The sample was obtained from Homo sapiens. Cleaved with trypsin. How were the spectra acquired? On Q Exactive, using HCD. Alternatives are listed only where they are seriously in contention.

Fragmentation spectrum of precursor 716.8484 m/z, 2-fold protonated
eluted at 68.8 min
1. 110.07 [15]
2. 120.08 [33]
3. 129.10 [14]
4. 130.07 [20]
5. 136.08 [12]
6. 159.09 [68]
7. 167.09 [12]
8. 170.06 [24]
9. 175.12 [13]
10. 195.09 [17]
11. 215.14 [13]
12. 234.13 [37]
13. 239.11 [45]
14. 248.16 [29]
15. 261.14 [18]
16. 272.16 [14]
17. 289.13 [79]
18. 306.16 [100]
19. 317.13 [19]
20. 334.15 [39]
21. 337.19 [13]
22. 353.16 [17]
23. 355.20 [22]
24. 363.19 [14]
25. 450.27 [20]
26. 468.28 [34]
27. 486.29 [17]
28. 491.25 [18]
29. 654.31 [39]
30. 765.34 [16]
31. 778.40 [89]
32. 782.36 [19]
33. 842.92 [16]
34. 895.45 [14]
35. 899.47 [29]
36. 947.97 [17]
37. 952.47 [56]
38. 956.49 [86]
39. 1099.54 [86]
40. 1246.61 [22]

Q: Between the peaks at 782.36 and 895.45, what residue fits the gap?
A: The separation is 113.09, consistent with leucine or isoleucine (L/I) at residue mass 113.08.

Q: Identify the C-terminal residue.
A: That is lysine (K).

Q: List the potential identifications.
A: WFFGLQYQDTK
Confidence: 99%
Alternatives: none in contention

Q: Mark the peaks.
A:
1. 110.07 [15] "none"
2. 120.08 [33] "immonium F"
3. 129.10 [14] "y(1)-H2O"
4. 130.07 [20] "none"
5. 136.08 [12] "immonium Y"
6. 159.09 [68] "immonium W"
7. 167.09 [12] "none"
8. 170.06 [24] "none"
9. 175.12 [13] "none"
10. 195.09 [17] "none"
11. 215.14 [13] "none"
12. 234.13 [37] "none"
13. 239.11 [45] "none"
14. 248.16 [29] "y(2)"
15. 261.14 [18] "none"
16. 272.16 [14] "none"
17. 289.13 [79] "none"
18. 306.16 [100] "a(2)"
19. 317.13 [19] "none"
20. 334.15 [39] "b(2)"
21. 337.19 [13] "none"
22. 353.16 [17] "none"
23. 355.20 [22] "none"
24. 363.19 [14] "y(3)"
25. 450.27 [20] "none"
26. 468.28 [34] "none"
27. 486.29 [17] "none"
28. 491.25 [18] "y(4)"
29. 654.31 [39] "y(5)"
30. 765.34 [16] "y(6)-NH3"
31. 778.40 [89] "none"
32. 782.36 [19] "y(6)"
33. 842.92 [16] "none"
34. 895.45 [14] "y(7)"
35. 899.47 [29] "none"
36. 947.97 [17] "none"
37. 952.47 [56] "y(8)"
38. 956.49 [86] "none"
39. 1099.54 [86] "y(9)"
40. 1246.61 [22] "y(10)"